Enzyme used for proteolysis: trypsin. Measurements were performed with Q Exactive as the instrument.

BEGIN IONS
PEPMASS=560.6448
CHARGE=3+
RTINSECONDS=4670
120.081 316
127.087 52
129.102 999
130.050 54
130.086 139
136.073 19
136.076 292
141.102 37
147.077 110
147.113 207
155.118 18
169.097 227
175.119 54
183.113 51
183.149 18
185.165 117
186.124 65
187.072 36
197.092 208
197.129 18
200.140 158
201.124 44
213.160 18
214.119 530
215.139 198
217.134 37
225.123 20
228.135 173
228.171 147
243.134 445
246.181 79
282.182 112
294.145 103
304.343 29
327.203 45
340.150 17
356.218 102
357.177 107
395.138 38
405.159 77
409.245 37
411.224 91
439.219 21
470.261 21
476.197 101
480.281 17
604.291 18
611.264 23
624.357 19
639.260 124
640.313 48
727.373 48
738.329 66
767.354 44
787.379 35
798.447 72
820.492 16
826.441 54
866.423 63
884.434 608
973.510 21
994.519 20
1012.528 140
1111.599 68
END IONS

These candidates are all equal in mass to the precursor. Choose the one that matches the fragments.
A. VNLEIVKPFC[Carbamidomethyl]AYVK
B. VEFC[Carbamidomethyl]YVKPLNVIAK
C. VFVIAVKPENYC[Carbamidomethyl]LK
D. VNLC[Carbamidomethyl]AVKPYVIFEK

Result: A, VNLEIVKPFC[Carbamidomethyl]AYVK. Series b and y, matched ions: 11 for A, 1 for B, 1 for C and 4 for D.

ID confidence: 0.99
Identified fragments:
| m/z | ion |
|---|---|
| 147.113 | y(1) |
| 246.181 | y(2) |
| 409.245 | y(3) |
| 480.281 | y(4) |
| 640.313 | y(5) |
| 787.379 | y(6) |
| 884.434 | y(7) |
| 1012.528 | y(8) |
| 1111.599 | y(9) |
| 214.119 | b(2) |
| 327.203 | b(3) |
| 129.102 | y(1)-H2O |
| 130.086 | y(1)-NH3 |
| 228.171 | y(2)-H2O |
| 197.092 | b(2)-NH3 |
| 439.219 | b(4)-NH3 |
| 186.124 | a(2) |
| 356.218 | int(LEI) |
| 357.177 | int(NLE) |
| 395.138 | int(C[Carbamidomethyl]AY) |
| 405.159 | int(PFC[Carbamidomethyl]) |
| 470.261 | int(NLEI) |
| 476.197 | int(PFC[Carbamidomethyl]A) |
| 639.260 | int(PFC[Carbamidomethyl]AY) |
| 738.329 | int(PFC[Carbamidomethyl]AYV) |
| 120.081 | imm F |
| 136.076 | imm Y |